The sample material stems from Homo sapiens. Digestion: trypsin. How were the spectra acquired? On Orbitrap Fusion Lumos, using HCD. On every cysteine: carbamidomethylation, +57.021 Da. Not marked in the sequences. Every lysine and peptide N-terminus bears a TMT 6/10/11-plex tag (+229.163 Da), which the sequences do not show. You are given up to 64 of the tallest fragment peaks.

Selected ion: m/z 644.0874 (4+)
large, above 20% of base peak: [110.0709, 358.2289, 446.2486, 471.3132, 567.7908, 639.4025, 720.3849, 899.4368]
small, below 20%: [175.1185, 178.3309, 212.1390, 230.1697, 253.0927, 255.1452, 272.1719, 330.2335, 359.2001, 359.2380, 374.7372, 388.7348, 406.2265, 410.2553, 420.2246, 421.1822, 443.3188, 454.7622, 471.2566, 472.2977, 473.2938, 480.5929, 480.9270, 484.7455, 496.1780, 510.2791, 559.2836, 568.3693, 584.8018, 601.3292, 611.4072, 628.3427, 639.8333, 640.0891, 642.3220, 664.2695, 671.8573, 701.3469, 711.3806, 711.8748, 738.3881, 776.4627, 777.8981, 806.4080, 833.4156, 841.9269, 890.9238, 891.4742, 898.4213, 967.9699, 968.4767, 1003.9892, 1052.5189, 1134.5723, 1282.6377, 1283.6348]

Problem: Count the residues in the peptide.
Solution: 18 amino acid residues.

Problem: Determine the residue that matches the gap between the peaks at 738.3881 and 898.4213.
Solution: Here the gap is 160.0332, a match for cysteine (C) with carbamidomethylation with its residue mass of 160.0306.

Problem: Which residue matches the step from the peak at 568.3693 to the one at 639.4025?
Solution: That is a gap of 71.0332, so it matches alanine (A) (residue mass 71.0371).

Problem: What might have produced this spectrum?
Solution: QLPAHDQDPSKCHELSPR
Match confidence: 0.99

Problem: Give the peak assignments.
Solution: 720.3849 y10²⁺, 639.4025 b4, 110.0709 immonium H, 471.3132 b2, 358.2289 b1, 446.2486 b6²⁺, 567.7908 b8²⁺, 899.4368 y13²⁺, 611.4072 a4, 230.1697 whole tag, 833.4156 y12-NH3²⁺, 253.0927 internal-HD, 841.9269 y12²⁺, 388.7348 b5²⁺, 496.1780 internal-HDQD, 601.3292 y5, 480.9270 y10³⁺ iso1, 968.4767 internal-PSKCHE, 255.1452 y2-NH3, 777.8981 y11²⁺, 1134.5723 b8, 443.3188 a2, 480.5929 y10³⁺, 272.1719 y2, 568.3693 b3, 639.8333 prec-NH3⁴⁺, 330.2335 a1, 738.3881 y6, 711.8748 y10-NH3²⁺, 898.4213 y7, 510.2791 b7²⁺, 175.1185 y1, 711.3806 y10-H2O²⁺, 967.9699 y14²⁺, 671.8573 y9²⁺, 664.2695 internal-PAHDQD, 559.2836 b8-NH3²⁺, 628.3427 y8²⁺, 640.0891 prec-NH3⁴⁺ iso1, 421.1822 internal-PAHD, 776.4627 b5, 359.2001 y3, 701.3469 b14³⁺, 890.9238 y13-NH3²⁺

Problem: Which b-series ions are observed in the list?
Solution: b1, b2, b3, b4, b5, b6, b7, b8 and b14.

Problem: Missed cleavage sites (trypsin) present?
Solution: Yes, 1: after K11.

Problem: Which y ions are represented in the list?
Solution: y1, y2, y3, y5, y6, y7, y8, y9, y10, y11, y12, y13 and y14.